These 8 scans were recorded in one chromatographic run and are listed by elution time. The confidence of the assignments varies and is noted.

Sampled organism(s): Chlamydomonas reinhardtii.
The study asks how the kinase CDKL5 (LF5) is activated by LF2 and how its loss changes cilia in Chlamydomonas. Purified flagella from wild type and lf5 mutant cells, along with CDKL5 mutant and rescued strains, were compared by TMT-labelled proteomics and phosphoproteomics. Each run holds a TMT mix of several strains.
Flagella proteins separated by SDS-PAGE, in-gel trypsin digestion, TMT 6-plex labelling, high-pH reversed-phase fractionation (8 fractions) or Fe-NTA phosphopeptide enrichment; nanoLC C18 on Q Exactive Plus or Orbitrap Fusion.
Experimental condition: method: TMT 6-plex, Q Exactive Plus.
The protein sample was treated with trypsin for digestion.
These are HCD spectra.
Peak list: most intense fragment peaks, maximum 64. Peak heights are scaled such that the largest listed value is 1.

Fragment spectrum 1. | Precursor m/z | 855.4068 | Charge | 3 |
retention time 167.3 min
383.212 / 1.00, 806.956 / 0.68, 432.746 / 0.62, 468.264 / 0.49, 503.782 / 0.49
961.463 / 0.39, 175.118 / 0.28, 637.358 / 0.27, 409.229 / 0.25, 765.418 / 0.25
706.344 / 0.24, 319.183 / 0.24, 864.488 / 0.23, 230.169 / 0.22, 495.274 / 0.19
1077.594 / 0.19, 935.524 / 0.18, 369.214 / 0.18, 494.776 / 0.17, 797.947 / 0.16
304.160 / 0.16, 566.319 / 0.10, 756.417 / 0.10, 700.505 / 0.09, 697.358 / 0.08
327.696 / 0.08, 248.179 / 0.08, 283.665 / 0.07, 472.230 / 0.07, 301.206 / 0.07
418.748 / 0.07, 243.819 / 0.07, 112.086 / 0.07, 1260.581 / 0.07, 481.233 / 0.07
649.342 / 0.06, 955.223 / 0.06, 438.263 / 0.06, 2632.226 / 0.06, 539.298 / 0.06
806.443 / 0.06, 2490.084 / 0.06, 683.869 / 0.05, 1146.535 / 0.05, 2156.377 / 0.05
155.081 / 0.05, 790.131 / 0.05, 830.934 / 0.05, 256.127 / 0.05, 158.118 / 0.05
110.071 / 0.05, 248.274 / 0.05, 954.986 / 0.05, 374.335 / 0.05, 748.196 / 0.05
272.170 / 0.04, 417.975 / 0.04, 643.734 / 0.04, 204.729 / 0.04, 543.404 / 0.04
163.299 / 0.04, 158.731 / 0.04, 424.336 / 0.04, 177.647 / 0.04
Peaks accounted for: 175.118 -> y1+ +R; 409.229 -> y3+ +PH; 301.206 -> b1+ +(tmt)-A; 438.263 -> b2+ +H; 566.319 -> b3+ +Q; 283.665 -> b3++; 637.358 -> b4+ +A; 319.183 -> b4++; 765.418 -> b5+ +Q; 383.212 -> b5++; 864.488 -> b6+ +V; 432.746 -> b6++; 935.524 -> b7+ +A; 468.264 -> b7++; 503.782 -> b8++ +A; 1077.594 -> b9+ +A; 539.298 -> b9++; 706.344 -> y6-H3PO4+; 961.463 -> y9-H3PO4+; 481.233 -> y9-H3PO4++; 1146.535 -> y12-H3PO4+; 1260.581 -> y14-H3PO4+; 494.776 -> b8-H2O++; 495.274 -> b8-NH3++; 155.081 -> internal PG; 256.127 -> internal PGT; 110.071 -> imm H; 112.086 -> imm R-NH3; 230.169 -> tag ion
Interpretation: (tmt)-AHQAQVAAAEGGGGAPGTPMS(ph)PHR (confidence 0.98)
Modified residues: a TMT 6/10/11-plex tag on the N-terminus and phosphorylation on S21 | Elemental formula: C101[13C]4H168N34[15N]O36PS | Mass error: +1.2 ppm | Explained intensity: 69% | Cleavages seen: 11 of 23 | Source protein: Uncharacterized protein (CHLRE_14g630200v5, A0A2K3CYM6) | Location: 443-466 | Precursor neutral mass: 2563.199 Da | Order taken from the database: E10-S21, P22-H23

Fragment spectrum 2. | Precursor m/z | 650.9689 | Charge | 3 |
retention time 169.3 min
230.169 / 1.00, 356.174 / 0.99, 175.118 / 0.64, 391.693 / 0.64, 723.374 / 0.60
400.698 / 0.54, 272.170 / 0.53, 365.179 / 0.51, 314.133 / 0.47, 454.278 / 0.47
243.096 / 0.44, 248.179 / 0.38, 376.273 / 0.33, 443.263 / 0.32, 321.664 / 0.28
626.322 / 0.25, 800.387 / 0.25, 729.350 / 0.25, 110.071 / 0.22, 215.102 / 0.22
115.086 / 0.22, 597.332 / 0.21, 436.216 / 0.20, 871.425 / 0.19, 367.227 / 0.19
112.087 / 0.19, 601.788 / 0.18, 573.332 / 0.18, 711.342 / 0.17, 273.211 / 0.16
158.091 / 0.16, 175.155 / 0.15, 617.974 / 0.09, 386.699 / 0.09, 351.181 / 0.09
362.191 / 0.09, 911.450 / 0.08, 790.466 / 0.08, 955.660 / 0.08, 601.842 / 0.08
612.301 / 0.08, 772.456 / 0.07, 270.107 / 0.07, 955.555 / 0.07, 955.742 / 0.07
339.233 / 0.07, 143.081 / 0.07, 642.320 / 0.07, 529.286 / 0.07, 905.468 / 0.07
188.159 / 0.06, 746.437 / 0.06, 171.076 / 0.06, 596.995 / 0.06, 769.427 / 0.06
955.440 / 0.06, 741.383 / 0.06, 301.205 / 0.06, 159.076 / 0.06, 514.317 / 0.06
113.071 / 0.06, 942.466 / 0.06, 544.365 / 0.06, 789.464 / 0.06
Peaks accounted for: 175.118 -> y1+ +R; 272.170 -> y2+ +P; 367.227 -> b1+ +(tmt)-H; 642.320 -> b4+ +SMG; 321.664 -> b4++; 729.350 -> b5+ +S; 365.179 -> b5++; 800.387 -> b6+ +A; 400.698 -> b6++; 871.425 -> b7+ +A; 436.216 -> b7++; 942.466 -> b8+ +A; 158.091 -> y1-NH3+; 454.278 -> y4-H3PO4+; 626.322 -> y6-H3PO4+; 723.374 -> y7-H3PO4+; 362.191 -> y7-H3PO4++; 911.450 -> y9-H3PO4+; 711.342 -> b5-H2O+; 356.174 -> b5-H2O++; 391.693 -> b6-H2O++; 339.233 -> a1+; 115.086 -> internal AA-CO; 143.081 -> internal AA; 159.076 -> internal SA; 270.107 -> internal PGD; 110.071 -> imm H; 112.087 -> imm R-NH3; 230.169 -> tag ion
Interpretation: (tmt)-HSMGSAAASTPGDIS(ph)PR (confidence 0.99)
Modified residues: a TMT 6/10/11-plex tag on the N-terminus and phosphorylation on S15 | Elemental formula: C74[13C]4H129N23[15N]O30PS | Mass error: -1.1 ppm | Explained intensity: 66% | Cleavages seen: 8 of 16 | Source protein: Uncharacterized protein (CHLRE_12g511350v5, A0A2K3D2K7) | Location: 33-49 | Precursor neutral mass: 1949.885 Da | Order taken from the database: S2-G4, S9-S15

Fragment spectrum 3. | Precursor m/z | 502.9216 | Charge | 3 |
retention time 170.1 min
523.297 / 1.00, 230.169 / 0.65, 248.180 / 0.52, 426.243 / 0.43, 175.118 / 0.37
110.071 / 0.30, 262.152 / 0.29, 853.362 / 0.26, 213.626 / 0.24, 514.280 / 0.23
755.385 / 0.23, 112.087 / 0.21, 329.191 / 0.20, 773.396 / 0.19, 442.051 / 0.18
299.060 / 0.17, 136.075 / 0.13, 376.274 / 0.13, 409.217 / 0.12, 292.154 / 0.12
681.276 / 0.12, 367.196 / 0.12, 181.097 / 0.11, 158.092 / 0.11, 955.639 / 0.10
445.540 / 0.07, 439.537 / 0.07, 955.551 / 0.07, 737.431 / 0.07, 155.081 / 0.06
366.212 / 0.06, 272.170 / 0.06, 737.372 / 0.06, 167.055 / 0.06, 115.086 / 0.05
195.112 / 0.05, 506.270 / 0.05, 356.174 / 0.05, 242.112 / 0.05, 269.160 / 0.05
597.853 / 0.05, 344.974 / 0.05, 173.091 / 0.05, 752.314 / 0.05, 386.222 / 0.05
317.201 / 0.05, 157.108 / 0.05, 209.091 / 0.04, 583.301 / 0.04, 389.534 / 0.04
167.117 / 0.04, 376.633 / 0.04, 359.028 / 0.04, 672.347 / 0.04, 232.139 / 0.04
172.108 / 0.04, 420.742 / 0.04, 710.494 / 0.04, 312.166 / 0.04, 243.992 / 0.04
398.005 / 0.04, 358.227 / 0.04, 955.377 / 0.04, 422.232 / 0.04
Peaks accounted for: 175.118 -> y1+ +R; 232.139 -> y2+ +G; 329.191 -> y3+ +P; 426.243 -> y4+ +P; 213.626 -> y4++; 523.297 -> y5+ +P; 262.152 -> y5++; 737.431 -> y7+ +TL; 317.201 -> b1+ +(tmt)-S; 157.108 -> y1-H2O+; 158.092 -> y1-NH3+; 312.166 -> y3-NH3+; 409.217 -> y4-NH3+; 506.270 -> y5-NH3+; 386.222 -> b2-H3PO4+; 514.280 -> b3-H3PO4+; 681.276 -> b4-H2O+; 672.347 -> b5-H3PO4+; 752.314 -> b5-H2O+; 773.396 -> b6-H3PO4+; 853.362 -> b6-H2O+; 155.081 -> internal PG; 167.117 -> internal PP-CO; 173.091 -> internal AT; 195.112 -> internal PP; 112.087 -> imm R-NH3; 230.169 -> tag ion
Interpretation: (tmt)-SS(ph)QSATLPPPGR (confidence 0.95)
Modified residues: a TMT 6/10/11-plex tag on the N-terminus and phosphorylation on S2 | Elemental formula: C58[13C]4H105N17[15N]O23P | Mass error: -0.8 ppm | Explained intensity: 60% | Cleavages seen: 7 of 11 | Source protein: EF-hand domain-containing protein (CHLRE_12g505250v5, A8IJV3) | Location: 179-190 | Precursor neutral mass: 1505.743 Da | Order taken from the database: S2-A5, T6-L7

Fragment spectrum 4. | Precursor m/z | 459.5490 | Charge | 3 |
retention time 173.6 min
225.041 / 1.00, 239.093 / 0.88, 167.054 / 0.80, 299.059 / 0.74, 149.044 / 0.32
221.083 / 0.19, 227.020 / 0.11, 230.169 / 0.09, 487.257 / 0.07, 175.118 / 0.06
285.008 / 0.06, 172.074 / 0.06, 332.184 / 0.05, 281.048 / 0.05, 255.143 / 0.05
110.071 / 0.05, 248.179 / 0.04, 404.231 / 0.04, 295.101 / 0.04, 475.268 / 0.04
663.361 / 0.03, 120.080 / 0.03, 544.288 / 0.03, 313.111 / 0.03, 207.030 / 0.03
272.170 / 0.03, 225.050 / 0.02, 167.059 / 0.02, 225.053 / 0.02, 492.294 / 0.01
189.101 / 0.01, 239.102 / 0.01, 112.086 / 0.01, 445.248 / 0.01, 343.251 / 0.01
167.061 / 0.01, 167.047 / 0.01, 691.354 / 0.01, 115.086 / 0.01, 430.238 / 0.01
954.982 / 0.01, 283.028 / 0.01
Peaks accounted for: 175.118 -> y1+ +R; 272.170 -> y2+ +P; 430.238 -> y4+ +GT; 487.257 -> y5+ +G; 404.231 -> b2+ +(tmt)-SS; 475.268 -> b3+ +A; 255.143 -> y2-NH3+; 544.288 -> b4-H3PO4+; 691.354 -> b5-H3PO4+; 112.086 -> imm R-NH3; 120.080 -> imm F; 230.169 -> tag ion
Interpretation: (tmt)-SSAS(ph)FTGGTPR (confidence 0.45); alternatively (tmt)-SSASFT(ph)GGTPR (confidence 0.45)
The peaks do not settle the modification site.
Source protein: Uncharacterized protein (CHLRE_13g562100v5, A0A2K3CZ02) | Location: 404-414 | Precursor neutral mass: 1375.625 Da

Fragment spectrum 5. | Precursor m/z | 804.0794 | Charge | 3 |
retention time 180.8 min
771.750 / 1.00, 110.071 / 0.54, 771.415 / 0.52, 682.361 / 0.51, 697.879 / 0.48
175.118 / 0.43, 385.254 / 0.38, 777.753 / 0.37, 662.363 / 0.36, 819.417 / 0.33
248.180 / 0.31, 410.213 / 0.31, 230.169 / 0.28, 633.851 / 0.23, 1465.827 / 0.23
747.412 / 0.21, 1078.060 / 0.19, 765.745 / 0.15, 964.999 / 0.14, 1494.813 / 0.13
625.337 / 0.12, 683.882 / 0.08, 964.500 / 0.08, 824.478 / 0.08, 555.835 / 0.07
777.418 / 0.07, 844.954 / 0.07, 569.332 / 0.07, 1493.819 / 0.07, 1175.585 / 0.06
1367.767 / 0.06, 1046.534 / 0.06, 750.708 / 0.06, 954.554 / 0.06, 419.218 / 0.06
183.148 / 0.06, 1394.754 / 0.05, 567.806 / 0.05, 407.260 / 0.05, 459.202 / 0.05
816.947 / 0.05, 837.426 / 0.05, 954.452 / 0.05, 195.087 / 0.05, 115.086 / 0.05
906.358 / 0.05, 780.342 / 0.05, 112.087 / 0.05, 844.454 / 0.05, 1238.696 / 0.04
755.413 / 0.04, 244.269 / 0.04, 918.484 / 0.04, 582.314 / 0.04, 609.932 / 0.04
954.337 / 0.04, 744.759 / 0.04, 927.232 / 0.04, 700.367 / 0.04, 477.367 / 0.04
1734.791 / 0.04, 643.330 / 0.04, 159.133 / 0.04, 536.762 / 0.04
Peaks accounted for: 175.118 -> y1+ +R; 385.254 -> y3+ +PL; 780.342 -> y8+; 459.202 -> y9++ +H; 569.332 -> b10++; 633.851 -> b11++ +E; 662.363 -> b12++ +G; 1394.754 -> b13+ +A; 697.879 -> b13++; 1493.819 -> b14+ +V; 747.412 -> b14++; 844.454 -> b16++ +HG; 625.337 -> y7-H3PO4+; 682.361 -> y8-H3PO4+; 819.417 -> y9-H3PO4+; 410.213 -> y9-H3PO4++; 918.484 -> y10-H3PO4+; 1175.585 -> y13-H3PO4+; 824.478 -> b6-NH3+; 964.500 -> b20-H3PO4++; 1465.827 -> a14+; 771.415 -> parent-H3PO4+++; 195.087 -> internal HG; 110.071 -> imm H; 112.087 -> imm R-NH3; 230.169 -> tag ion; 771.750 -> parent-H3PO4+++ isotope; 844.954 -> b16++ isotope; 964.999 -> b20-H3PO4++ isotope
Interpretation: (tmt)-SSRPLAPAGAEGAVHGGGGS(ph)PLR (confidence 0.90)
Modified residues: a TMT 6/10/11-plex tag on the N-terminus and phosphorylation on S20 | Elemental formula: C96[13C]4H166N32[15N]O34P | Mass error: +1.9 ppm | Explained intensity: 72% | Cleavages seen: 9 of 22 | Source protein: AAA+ ATPase domain-containing protein (CHLRE_06g297850v5, A0A2K3DQQ4) | Location: 149-171 | Precursor neutral mass: 2409.216 Da | Order taken from the database: S1-A10, G17-S20, P21-L22

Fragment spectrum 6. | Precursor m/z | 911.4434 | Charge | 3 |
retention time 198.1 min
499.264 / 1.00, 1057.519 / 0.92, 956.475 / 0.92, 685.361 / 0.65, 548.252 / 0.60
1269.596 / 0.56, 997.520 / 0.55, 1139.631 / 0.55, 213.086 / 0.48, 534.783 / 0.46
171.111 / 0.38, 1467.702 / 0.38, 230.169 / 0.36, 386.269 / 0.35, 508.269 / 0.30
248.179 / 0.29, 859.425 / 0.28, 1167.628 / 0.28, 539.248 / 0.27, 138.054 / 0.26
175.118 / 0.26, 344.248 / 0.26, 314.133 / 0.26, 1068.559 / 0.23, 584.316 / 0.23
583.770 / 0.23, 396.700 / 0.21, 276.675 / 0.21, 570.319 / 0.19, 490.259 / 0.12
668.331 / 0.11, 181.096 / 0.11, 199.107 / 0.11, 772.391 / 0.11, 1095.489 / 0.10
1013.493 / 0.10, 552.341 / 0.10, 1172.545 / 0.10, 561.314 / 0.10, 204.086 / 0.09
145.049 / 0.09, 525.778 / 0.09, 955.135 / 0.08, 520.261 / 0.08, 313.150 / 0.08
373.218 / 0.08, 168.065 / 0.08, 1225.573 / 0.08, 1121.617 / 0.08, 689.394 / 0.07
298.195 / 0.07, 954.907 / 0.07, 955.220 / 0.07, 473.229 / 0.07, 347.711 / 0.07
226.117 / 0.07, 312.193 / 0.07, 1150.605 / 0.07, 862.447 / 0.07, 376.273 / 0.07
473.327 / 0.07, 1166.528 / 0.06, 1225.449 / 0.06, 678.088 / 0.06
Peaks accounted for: 175.118 -> y1+ +R; 373.218 -> y3+ +PT; 685.361 -> y7+; 772.391 -> y8+ +S; 859.425 -> y9+ +S; 956.475 -> y10+ +P; 1057.519 -> y11+ +T; 1172.545 -> y12+ +D; 1269.596 -> y13+ +P; 1467.702 -> y15+ +PT; 386.269 -> b1+ +(tmt)-R; 396.700 -> b5++; 1095.489 -> b8+ +STD; 548.252 -> b8++; 1166.528 -> b9+ +A; 583.770 -> b9++; 668.331 -> y7-NH3+; 520.261 -> y11-H2O++; 552.341 -> b3-H3PO4+; 276.675 -> b3-H3PO4++; 312.193 -> b4-H3PO4++; 347.711 -> b5-H3PO4++; 997.520 -> b8-H3PO4+; 499.264 -> b8-H3PO4++; 539.248 -> b8-H2O++; 1068.559 -> b9-H3PO4+; 534.783 -> b9-H3PO4++; 1167.628 -> b10-H3PO4+; 584.316 -> b10-H3PO4++; 171.111 -> internal AV; 181.096 -> internal PT-H2O; 199.107 -> internal PT; 213.086 -> internal PD; 226.117 -> internal PGA; 313.150 -> internal SPGA; 314.133 -> internal TPD; 230.169 -> tag ion
Interpretation: (tmt)-RPS(ph)AASTDAVPTPDTPSSPGASPTR (confidence 0.99)
Modified residues: a TMT 6/10/11-plex tag on the N-terminus and phosphorylation on S3 | Elemental formula: C108[13C]4H184N32[15N]O44P | Mass error: +2.4 ppm | Explained intensity: 76% | Cleavages seen: 14 of 24 | Source protein: RING-type domain-containing protein (CHLRE_11g467675v5, A0A2K3D7N2) | Location: 1220-1244 | Precursor neutral mass: 2731.308 Da | Order taken from the database: P2-A5, S6-D8, P11-T12, P19-S22, P23-T24

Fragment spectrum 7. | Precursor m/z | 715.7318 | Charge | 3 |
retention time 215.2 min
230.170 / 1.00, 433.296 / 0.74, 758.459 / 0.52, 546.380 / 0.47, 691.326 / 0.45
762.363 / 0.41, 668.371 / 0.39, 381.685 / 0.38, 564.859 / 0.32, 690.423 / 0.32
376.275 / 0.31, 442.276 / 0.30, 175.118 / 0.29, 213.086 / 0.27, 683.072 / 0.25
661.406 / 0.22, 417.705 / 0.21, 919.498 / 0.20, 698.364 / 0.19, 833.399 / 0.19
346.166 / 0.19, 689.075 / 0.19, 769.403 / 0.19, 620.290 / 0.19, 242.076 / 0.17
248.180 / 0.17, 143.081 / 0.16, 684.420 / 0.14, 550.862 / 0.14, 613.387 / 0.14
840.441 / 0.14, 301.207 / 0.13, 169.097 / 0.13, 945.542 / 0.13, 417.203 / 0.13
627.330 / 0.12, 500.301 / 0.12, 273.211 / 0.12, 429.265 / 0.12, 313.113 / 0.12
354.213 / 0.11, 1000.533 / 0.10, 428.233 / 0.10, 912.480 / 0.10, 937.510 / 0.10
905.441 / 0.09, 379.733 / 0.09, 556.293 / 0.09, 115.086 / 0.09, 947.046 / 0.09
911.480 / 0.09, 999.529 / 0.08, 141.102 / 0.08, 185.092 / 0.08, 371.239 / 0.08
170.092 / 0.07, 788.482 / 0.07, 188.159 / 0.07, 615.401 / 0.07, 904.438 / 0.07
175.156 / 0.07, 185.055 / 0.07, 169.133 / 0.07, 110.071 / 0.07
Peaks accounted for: 175.118 -> y1+ +R; 371.239 -> y3+ +PV; 442.276 -> y4+ +A; 668.371 -> y6+ +PE; 301.207 -> b1+ +(tmt)-A; 429.265 -> b2+ +Q; 500.301 -> b3+ +A; 613.387 -> b4+ +L; 684.420 -> b5+ +A; 564.859 -> b7++ +SK(tmt); 354.213 -> y3-NH3+; 919.498 -> y9-H3PO4+; 690.423 -> b10-H3PO4++; 273.211 -> a1+; 683.072 -> parent-H3PO4+++; 230.170 -> tag ion
Interpretation: (tmt)-AQALASK(tmt)PAT(ph)PEAPVR (confidence 0.95); alternatively (tmt)-AQALAS(ph)K(tmt)PATPEAPVR (confidence 0.05)
The peaks do not settle the modification site.
Modified residues: a TMT 6/10/11-plex tag on the N-terminus, a TMT 6/10/11-plex tag on K7 and phosphorylation on T10 | Elemental formula: C86[13C]8H160N23[15N]2O29P | Mass error: -1.2 ppm | Explained intensity: 33% | Cleavages seen: 10 of 15 | Source protein: Uncharacterized protein (CHLRE_01g034500v5, A0A2K3E742) | Location: 3112-3127 | Precursor neutral mass: 2144.174 Da | Order taken from the database: S6-K7, P8-T10, P11-E12, P14-V15

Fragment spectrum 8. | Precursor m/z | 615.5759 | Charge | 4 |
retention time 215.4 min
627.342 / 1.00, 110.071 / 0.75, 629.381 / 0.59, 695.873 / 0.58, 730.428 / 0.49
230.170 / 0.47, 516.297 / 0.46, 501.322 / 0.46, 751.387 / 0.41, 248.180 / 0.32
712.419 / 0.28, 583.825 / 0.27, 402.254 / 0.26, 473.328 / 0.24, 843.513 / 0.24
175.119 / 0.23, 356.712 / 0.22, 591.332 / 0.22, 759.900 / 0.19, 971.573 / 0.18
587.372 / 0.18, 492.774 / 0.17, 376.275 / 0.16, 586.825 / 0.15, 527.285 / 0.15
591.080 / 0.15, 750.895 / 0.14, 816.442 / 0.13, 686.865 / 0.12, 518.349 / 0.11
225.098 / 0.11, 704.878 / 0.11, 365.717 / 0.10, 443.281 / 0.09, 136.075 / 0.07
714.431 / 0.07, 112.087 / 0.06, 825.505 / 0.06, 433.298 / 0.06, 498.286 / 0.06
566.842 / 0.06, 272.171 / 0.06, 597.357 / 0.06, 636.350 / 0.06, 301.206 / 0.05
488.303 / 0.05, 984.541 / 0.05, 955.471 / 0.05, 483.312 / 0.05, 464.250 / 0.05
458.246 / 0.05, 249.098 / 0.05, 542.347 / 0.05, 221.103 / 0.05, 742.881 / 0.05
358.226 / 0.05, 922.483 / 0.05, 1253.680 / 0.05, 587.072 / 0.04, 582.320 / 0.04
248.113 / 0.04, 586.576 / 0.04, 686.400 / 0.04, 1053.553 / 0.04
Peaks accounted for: 175.119 -> y1+ +R; 984.541 -> y6+; 492.774 -> y6++; 301.206 -> b1+ +(tmt)-A; 402.254 -> b2+ +T; 501.322 -> b3+ +V; 629.381 -> b4+ +Q; 730.428 -> b5+ +T; 843.513 -> b6+ +L; 971.573 -> b7+ +Q; 1053.553 -> y7-H3PO4+; 527.285 -> y7-H3PO4++; 583.825 -> y8-H3PO4++; 1253.680 -> y9-H3PO4+; 627.342 -> y9-H3PO4++; 695.873 -> y10-H3PO4++; 759.900 -> y11-H3PO4++; 816.442 -> y12-H3PO4++; 483.312 -> b3-H2O+; 712.419 -> b5-H2O+; 825.505 -> b6-H2O+; 473.328 -> a3+; 591.080 -> parent-H3PO4++++; 225.098 -> internal HS; 110.071 -> imm H; 112.087 -> imm R-NH3; 230.170 -> tag ion; 591.332 -> parent-H3PO4++++ isotope
Interpretation: (tmt)-ATVQTLQHSLS(ph)GHEK(tmt)ER (confidence 0.99)
Modified residues: a TMT 6/10/11-plex tag on the N-terminus, phosphorylation on S11 and a TMT 6/10/11-plex tag on K15 | Elemental formula: C96[13C]8H174N29[15N]2O35P | Mass error: +0.4 ppm | Explained intensity: 67% | Cleavages seen: 9 of 16 | Source protein: Arf-GAP domain-containing protein (CHLRE_17g715350v5, A0A2K3CPX1) | Location: 127-143 | Precursor neutral mass: 2458.274 Da | Order taken from the database: H8-S11, G12-E16